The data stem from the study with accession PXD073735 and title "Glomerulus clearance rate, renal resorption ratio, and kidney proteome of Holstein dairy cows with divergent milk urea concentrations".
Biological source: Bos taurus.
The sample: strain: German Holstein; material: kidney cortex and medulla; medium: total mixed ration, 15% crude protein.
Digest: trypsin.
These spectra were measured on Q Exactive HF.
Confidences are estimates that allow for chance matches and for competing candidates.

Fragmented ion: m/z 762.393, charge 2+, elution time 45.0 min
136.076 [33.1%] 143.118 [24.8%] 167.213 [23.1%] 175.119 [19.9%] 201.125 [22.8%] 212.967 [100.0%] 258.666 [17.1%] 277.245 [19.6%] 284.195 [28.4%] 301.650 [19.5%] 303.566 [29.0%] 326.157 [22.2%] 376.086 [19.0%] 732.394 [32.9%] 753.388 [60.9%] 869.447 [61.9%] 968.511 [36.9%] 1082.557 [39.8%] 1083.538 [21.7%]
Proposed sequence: EALQNVHEEVSLR
ID confidence: 0.90
Alternative assignments: -
Mods: none | Chemical formula: C64H106N20O23 | Matched intensity: 40% | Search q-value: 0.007 | Protein: Arsenite methyltransferase (AS3MT, A0A3Q1N140) | Neutral mass: 1522.771 Da
Assigned peaks:
175.12	y1+
732.39	y6+
753.39	prec-H2O++
869.45	y7+
968.51	y8+
1082.56	y9+